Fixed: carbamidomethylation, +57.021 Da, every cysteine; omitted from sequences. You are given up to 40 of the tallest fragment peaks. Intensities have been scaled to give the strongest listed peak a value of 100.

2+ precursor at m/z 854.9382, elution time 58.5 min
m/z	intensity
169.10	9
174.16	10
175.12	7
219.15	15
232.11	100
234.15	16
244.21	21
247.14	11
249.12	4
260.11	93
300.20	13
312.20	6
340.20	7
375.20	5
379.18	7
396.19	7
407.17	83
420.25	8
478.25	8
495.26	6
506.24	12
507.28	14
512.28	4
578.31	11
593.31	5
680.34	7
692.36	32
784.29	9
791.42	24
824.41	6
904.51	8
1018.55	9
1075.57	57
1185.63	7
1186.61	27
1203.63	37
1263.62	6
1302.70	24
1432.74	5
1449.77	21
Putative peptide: CVFVQGNLVNASSVSK
Chance of being right: 0.99
Elemental formula: C73H121N21O24S | Monoisotopic mass: 1707.8614 Da | Share of listed intensity explained: 84% | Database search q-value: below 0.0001 | Protein match: NAD-dependent epimerase/dehydratase domain-containing protein (EHI_098800, C4M882) | Taxon: Entamoeba histolytica | Precursor neutral mass: 1707.862 Da | Order taken from the database: C1-V2, S13-V14, S15-K16
Fragment matches: 219.15 is int. VF-CO | 232.11 is a2 | 234.15 is y2 | 247.14 is int. VF | 260.11 is b2 | 375.20 is int. FVQ | 379.18 is a3 | 407.17 is b3 | 420.25 is y4 | 478.25 is a4 | 506.24 is b4 | 507.28 is y5 | 578.31 is y6 | 593.31 is y12-H2O^2+ | 692.36 is y7 | 791.42 is y8 | 904.51 is y9 | 1018.55 is y10 | 1075.57 is y11 | 1185.63 is y12-H2O | 1186.61 is y12-NH3 | 1203.63 is y12 | 1302.70 is y13 | 1432.74 is y14-NH3 | 1449.77 is y14

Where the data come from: Source species: Entamoeba histolytica HM-1:IMSS. The sample: strain: HM-1:IMSS; material: trophozoites; genotype: HA-EhRacM overexpression; treatment: DSP crosslinking; medium: BIS medium; extract: anti-HA co-immunoprecipitation eluate. Enzyme: trypsin. The peptides were measured on Orbitrap Fusion Lumos.